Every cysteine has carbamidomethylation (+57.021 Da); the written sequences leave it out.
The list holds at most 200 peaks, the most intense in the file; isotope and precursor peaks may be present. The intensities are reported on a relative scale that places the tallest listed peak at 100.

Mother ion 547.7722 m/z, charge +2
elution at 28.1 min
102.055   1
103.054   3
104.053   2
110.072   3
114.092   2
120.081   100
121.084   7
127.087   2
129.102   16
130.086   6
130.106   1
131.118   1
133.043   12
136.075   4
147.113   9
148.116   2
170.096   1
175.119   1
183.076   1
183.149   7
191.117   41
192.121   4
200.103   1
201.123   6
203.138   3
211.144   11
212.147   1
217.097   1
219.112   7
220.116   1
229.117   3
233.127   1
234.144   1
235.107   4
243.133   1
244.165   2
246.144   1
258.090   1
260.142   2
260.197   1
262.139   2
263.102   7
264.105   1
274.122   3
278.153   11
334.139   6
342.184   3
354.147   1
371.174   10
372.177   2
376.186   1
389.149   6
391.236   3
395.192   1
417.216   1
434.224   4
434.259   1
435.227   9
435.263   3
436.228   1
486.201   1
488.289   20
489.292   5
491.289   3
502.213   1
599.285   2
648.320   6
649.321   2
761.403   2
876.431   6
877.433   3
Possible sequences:
1. AFDLCPLMK - confident
Modifications: only the fixed ones
Elemental formula: C49H79N11O13S2
Error: -0.2 ppm
Explained intensity: 85%
Bond coverage: 7 of 8
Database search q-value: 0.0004
Source protein: Complement C5 (C5, A0A9L0RMF3)
Protein positions: 1155-1163
Protein's organism: Equus caballus
Neutral mass: 1093.530 Da
Marked peaks:
* 147.113 = y1
* 278.153 = y2
* 391.236 = y3
* 488.289 = y4
* 648.320 = y5
* 761.403 = y6
* 876.431 = y7
* 219.112 = b2
* 334.139 = b3
* 129.102 = y1-H2O
* 130.086 = y1-NH3
* 260.142 = y2-H2O
* 191.117 = a2
* 183.149 = int. PL-CO
* 201.123 = int. DL-CO
* 211.144 = int. PL
* 229.117 = int. DL
* 235.107 = int. FD-CO
* 258.090 = int. CP
* 263.102 = int. FD
* 274.122 = int. LC
* 342.184 = int. PLM
* 371.174 = int. LCP
* 376.186 = int. FDL
* 389.149 = int. DLC
* 486.201 = int. DLCP
* 502.213 = int. CPLM
* 104.053 = immonium M
* 120.081 = immonium F
* 133.043 = immonium C(cam)
* 121.084 = immonium F isotope
* 130.106 = y1-H2O isotope
* 148.116 = y1 isotope
* 192.121 = a2 isotope
* 212.147 = int. PL isotope
* 220.116 = b2 isotope
* 264.105 = int. FD isotope
* 372.177 = int. LCP isotope
* 489.292 = y4 isotope
* 649.321 = y5 isotope
* 877.433 = y7 isotope

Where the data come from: Species of origin: Equus caballus. The sample: material: synovial fluid; extract: ProteoMiner depleted. Digestion of the proteins employed trypsin. What were the spectra measured on? Q Exactive.